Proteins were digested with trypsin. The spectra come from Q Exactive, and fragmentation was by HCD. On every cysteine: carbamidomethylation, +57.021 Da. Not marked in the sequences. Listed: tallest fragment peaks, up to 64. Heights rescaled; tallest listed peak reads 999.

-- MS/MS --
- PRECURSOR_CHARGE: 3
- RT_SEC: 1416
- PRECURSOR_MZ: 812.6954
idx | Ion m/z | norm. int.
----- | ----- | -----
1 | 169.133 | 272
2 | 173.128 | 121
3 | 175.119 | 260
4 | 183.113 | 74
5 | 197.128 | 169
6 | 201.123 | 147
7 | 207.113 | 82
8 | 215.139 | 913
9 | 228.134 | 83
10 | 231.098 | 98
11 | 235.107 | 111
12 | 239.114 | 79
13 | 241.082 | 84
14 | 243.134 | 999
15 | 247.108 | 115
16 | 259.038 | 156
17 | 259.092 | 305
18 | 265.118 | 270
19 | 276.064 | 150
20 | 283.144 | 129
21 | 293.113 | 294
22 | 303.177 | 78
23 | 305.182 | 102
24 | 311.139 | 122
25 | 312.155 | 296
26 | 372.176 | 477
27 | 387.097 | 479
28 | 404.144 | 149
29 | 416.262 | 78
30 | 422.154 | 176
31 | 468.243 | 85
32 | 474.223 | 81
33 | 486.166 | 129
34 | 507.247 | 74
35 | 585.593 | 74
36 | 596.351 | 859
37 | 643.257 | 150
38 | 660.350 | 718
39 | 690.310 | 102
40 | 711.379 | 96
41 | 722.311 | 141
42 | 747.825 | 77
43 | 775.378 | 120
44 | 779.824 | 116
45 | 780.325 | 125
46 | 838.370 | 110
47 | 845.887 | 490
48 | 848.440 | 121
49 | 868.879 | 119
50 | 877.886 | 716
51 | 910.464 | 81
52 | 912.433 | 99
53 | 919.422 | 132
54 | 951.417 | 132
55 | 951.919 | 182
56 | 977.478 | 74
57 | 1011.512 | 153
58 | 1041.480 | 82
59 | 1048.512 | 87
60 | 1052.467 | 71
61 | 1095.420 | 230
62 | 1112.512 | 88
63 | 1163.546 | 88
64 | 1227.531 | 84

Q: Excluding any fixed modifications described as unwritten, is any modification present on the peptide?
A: Yes, this peptide carries oxidation on M17.

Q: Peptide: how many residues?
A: Its length is 20 residues.

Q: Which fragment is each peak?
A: 175.119: y1; 303.177: y2; 416.262: y3; 660.350: y5; 775.378: y6; 912.433: y7; 1041.480: y8; 1112.512: y9; 1227.531: y10; 722.311: y12^2+; 779.824: y13^2+; 877.886: y15^2+; 951.417: y16^2+; 243.134: b2; 372.176: b3; 596.351: y5-64; 711.379: y6-64; 848.440: y7-64; 977.478: y8-64; 1048.512: y9-64; 1163.546: y10-64; 690.310: y12-64^2+; 747.825: y13-64^2+; 845.887: y15-64^2+; 868.879: y15-18^2+; 919.422: y16-64^2+; 215.139: a2; 169.133: internal PV-28; 197.128: internal PV; 231.098: internal EE-28; 241.082: internal EE-18; 259.092: internal EE; 265.118: internal EY-28; 283.144: internal YF-28; 293.113: internal EY; 311.139: internal YF; 312.155: internal PVD; 404.144: internal EEY-18; 422.154: internal EEY; 643.257: internal PVDSED; 780.325: y13^2+ isotope; 951.919: y16^2+ isotope

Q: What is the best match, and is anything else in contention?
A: IEEYFPVDSEDAEHDPM[Oxidation]LQR (99%)

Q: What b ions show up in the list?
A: b2 and b3.

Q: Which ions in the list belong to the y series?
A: y1, y2, y3, y5, y6, y7, y8, y9, y10, y12, y13, y15 and y16.

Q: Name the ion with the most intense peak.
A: It is b2 at m/z 243.134: the first 2 residues (IE), charge 1+.